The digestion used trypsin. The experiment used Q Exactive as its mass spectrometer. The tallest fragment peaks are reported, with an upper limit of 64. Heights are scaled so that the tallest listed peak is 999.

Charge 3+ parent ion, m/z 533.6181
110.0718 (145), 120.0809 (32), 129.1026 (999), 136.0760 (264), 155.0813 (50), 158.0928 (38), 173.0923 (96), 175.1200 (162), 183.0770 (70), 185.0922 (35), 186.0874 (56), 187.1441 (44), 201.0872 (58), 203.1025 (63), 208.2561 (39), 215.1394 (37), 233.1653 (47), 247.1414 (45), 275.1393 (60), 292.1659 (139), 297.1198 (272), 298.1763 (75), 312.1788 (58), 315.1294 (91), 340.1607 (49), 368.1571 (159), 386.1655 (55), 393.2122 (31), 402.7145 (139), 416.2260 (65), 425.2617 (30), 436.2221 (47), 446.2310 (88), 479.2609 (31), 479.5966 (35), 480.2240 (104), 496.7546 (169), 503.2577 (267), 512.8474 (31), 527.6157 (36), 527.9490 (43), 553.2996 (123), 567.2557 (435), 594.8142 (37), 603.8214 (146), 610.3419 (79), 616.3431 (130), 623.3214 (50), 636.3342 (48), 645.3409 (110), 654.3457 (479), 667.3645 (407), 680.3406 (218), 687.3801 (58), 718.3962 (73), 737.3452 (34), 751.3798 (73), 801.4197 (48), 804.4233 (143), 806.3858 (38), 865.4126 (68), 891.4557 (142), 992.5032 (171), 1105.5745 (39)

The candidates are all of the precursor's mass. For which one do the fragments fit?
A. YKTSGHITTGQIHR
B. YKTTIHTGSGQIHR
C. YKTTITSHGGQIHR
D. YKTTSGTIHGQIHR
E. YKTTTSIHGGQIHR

C
Matched b and y ions by option: 9 for A, 13 for B, 17 for C, 11 for D and 14 for E.

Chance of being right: 0.99
Peaks accounted for:
110.0718,immonium H
136.0760,immonium Y
158.0928,y1-17
175.1200,y1
185.0922,int. TT-18
186.0874,int. GQ
187.1441,int. TI-28
203.1025,int. TT
215.1394,int. TI
275.1393,b2-17
292.1659,b2
312.1788,y2
393.2122,b3
402.7145,y7^2
425.2617,y3
446.2310,y8^2
479.2609,y13^3
479.5966,y13^3 M+1
496.7546,y9^2
527.6157,precursor-18^3
527.9490,precursor-18^3 M+1
553.2996,y10^2
594.8142,y11-18^2
603.8214,y11^2
610.3419,y5
645.3409,y12-18^2
654.3457,y12^2
667.3645,y6
718.3962,y13^2
804.4233,y7
891.4557,y8
992.5032,y9
Probably mixed in: EANALSGTM(ox)R, charge 2, m/z 533.25; its peaks: b2 201.0872, b3 315.1294, b4 386.1655, y4 480.2240, y5 567.2557, y6 680.3406, y7 751.3798